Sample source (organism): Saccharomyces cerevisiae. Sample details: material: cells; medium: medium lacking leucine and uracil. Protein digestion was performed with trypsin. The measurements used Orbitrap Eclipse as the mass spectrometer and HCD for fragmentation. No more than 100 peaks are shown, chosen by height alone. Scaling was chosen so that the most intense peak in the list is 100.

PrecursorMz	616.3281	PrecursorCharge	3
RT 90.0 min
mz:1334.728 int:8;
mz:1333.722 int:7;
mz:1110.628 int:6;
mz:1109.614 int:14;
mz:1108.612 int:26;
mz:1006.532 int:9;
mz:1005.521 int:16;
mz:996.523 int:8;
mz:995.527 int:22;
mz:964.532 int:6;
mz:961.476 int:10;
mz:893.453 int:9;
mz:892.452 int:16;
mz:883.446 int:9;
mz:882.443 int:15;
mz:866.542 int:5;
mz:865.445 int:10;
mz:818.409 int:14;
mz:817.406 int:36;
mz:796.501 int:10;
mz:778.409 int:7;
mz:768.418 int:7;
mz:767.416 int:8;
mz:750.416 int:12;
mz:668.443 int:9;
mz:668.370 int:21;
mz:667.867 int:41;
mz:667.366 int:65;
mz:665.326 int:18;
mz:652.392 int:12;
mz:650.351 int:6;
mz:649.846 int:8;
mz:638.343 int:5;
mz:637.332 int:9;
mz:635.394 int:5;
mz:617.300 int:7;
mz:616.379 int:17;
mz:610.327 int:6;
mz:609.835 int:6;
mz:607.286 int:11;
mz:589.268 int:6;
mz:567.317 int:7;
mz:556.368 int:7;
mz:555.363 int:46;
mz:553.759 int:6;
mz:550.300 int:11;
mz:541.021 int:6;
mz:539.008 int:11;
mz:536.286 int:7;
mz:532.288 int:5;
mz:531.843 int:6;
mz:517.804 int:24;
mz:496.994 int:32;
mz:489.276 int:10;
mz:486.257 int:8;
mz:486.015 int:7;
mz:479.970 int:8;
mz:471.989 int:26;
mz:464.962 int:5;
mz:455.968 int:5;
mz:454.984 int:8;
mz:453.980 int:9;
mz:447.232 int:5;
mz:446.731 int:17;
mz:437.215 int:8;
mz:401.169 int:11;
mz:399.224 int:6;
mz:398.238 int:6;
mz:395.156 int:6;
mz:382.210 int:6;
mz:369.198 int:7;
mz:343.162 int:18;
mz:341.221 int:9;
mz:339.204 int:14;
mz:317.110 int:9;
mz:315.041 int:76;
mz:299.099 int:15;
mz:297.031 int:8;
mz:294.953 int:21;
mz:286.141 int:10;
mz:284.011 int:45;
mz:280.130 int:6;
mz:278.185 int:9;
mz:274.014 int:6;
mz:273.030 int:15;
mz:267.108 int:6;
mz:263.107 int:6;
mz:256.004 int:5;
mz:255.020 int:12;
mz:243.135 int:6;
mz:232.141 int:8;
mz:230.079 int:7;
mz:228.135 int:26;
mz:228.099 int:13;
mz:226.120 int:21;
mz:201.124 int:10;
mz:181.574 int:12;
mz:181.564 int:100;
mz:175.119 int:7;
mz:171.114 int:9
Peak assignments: 171.114 = b2+, 175.119 = y1+, 232.141 = y2+, 286.141 = b3+, 369.198 = y3+, 401.169 = b4+, 609.835 = y10-H2O++, 610.327 = precursor-H2O+++, 652.392 = y5+, 667.366 = y11++, 667.867 = y11++ isotope, 668.370 = y11++ 2nd isotope, 767.416 = y6+, 768.418 = y6+ isotope, 882.443 = y7+, 883.446 = y7+ isotope, 995.527 = y8+, 996.523 = y8+ isotope, 1108.612 = y9+, 1109.614 = y9+ isotope, 1333.722 = y11+, 1334.728 = y11+ isotope
Peptide: GLDDIPQLLDDIK(ac)HGR - 99%
PTMs: acetylation on K13
Molecular formula: C80H131N23O27
Calculated monoisotopic mass: 1845.9585 Da
Precursor error: +2.2 ppm
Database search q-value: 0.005
Organism: Saccharomyces cerevisiae
Measured neutral mass: 1845.962 Da
Peptide ends: one end was not made by the enzyme
Stretches of unproven order: G1-L2, P6-Q7, I12-K13